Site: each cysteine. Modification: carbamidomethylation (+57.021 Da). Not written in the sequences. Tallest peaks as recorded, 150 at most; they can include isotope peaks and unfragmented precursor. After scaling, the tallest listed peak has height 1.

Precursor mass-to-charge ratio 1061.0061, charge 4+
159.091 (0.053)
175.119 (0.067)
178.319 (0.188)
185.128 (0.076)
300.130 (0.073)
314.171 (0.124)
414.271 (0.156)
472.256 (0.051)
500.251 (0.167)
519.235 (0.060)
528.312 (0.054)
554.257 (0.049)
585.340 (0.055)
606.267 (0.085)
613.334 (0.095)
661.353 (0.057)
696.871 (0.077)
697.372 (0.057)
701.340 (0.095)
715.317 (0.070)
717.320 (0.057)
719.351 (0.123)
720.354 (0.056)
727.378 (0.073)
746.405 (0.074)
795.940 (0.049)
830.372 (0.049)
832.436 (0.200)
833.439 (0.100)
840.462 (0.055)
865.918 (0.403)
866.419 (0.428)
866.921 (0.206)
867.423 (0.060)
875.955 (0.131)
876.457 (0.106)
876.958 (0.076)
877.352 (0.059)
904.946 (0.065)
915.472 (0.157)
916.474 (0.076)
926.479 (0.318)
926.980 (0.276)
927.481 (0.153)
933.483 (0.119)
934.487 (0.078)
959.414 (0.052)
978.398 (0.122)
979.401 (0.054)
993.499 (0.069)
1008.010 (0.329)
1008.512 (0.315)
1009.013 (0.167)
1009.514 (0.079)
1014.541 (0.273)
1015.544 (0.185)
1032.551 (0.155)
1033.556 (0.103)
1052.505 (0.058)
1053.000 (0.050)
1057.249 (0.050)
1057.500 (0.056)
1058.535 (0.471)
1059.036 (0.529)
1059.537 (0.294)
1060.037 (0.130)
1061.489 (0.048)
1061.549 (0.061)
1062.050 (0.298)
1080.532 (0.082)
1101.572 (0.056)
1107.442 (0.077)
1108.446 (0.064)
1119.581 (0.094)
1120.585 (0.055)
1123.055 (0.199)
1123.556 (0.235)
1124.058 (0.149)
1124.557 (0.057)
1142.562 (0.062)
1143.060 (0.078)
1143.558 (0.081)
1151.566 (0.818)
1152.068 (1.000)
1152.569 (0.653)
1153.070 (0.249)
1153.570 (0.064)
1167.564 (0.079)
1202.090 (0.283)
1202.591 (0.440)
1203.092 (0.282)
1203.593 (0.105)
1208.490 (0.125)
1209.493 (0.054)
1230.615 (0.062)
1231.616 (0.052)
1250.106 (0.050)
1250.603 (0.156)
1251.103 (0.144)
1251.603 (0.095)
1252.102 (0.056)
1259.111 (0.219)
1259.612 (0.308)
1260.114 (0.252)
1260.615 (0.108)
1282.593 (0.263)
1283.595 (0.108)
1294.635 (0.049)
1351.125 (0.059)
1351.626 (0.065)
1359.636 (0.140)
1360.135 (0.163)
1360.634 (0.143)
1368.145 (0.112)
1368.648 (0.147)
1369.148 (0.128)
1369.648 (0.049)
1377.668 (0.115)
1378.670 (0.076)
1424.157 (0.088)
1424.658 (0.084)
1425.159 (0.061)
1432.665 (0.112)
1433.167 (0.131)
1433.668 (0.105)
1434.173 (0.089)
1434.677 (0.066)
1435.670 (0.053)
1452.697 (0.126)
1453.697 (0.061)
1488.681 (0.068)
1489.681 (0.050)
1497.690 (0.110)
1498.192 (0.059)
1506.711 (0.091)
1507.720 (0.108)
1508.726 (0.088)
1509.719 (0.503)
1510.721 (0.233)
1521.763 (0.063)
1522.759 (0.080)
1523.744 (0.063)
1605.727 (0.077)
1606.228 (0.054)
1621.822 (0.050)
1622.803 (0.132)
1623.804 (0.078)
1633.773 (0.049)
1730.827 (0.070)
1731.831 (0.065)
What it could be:
* YFAHSILTVSEEEW(+31.99)NTGETYTCVVAHEALPNRVTER: good, 90%
Elemental formula: C185H278N50O63S | Precursor mass error: +3.4 ppm | Explained intensity: 67% | Bonds covered: 22 of 35 | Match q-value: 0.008 | From protein: Immunoglobulin heavy constant mu (IGHM, P01871) | Protein positions: 392-427 | Organism: Homo sapiens
Peak labels: {"175.119": "y_1", "661.353": "y_11++", "696.871": "y_12++", "746.405": "y_13++", "795.940": "y_14++", "875.955": "y_15++", "926.479": "y_16++", "1008.010": "y_17++", "1058.535": "y_18++", "1123.055": "y_19++", "1151.566": "y_20++", "1202.090": "y_21++", "1259.111": "y_22++", "1368.145": "y_23++", "1432.665": "y_24++", "519.235": "b_4", "606.267": "b_5", "719.351": "b_6", "832.436": "b_7", "933.483": "b_8", "1032.551": "b_9", "1119.581": "b_10", "1377.668": "b_12", "1506.711": "b_13", "1142.562": "y_20-H2O++", "1250.106": "y_22-H2O++", "1250.603": "y_22-NH3++", "1424.157": "y_24-NH3++", "701.340": "b_6-H2O", "915.472": "b_8-H2O", "1014.541": "b_9-H2O", "1101.572": "b_10-H2O", "1230.615": "b_11-H2O", "185.128": "int. AL", "314.171": "int. EAL", "159.091": "imm. W", "697.372": "y_12++ isotope", "720.354": "b_6 isotope", "833.439": "b_7 isotope", "876.457": "y_15++ isotope", "876.958": "y_15++ 2nd isotope", "916.474": "b_8-H2O isotope", "926.980": "y_16++ isotope", "927.481": "y_16++ 2nd isotope", "934.487": "b_8 isotope", "1008.512": "y_17++ isotope", "1009.013": "y_17++ 2nd isotope", "1009.514": "y_17++ 3rd isotope", "1015.544": "b_9-H2O isotope", "1033.556": "b_9 isotope", "1059.036": "y_18++ isotope", "1059.537": "y_18++ 2nd isotope", "1060.037": "y_18++ 3rd isotope", "1120.585": "b_10 isotope", "1123.556": "y_19++ isotope", "1124.058": "y_19++ 2nd isotope", "1124.557": "y_19++ 3rd isotope", "1143.060": "y_20-H2O++ isotope", "1143.558": "y_20-H2O++ 2nd isotope", "1152.068": "y_20++ isotope", "1152.569": "y_20++ 2nd isotope", "1153.070": "y_20++ 3rd isotope", "1202.591": "y_21++ isotope", "1203.092": "y_21++ 2nd isotope", "1203.593": "y_21++ 3rd isotope", "1231.616": "b_11-H2O isotope", "1251.103": "y_22-NH3++ isotope", "1251.603": "y_22-NH3++ 2nd isotope", "1252.102": "y_22-NH3++ 3rd isotope", "1259.612": "y_22++ isotope", "1260.114": "y_22++ 2nd isotope", "1260.615": "y_22++ 3rd isotope", "1368.648": "y_23++ isotope", "1369.148": "y_23++ 2nd isotope", "1369.648": "y_23++ 3rd isotope", "1378.670": "b_12 isotope", "1424.658": "y_24-NH3++ isotope", "1425.159": "y_24-NH3++ 2nd isotope", "1433.167": "y_24++ isotope", "1433.668": "y_24++ 2nd isotope", "1434.173": "y_24++ 3rd isotope", "1507.720": "b_13 isotope", "1508.726": "b_13 2nd isotope"}

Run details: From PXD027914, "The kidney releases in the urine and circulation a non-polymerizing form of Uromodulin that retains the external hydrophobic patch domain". The biological source of the sample is Homo sapiens. Sample details: method: Orbitrap Fusion Lumos, trypsin digest, EThcD. Cleaved with trypsin. The data were collected using HCD fragmentation.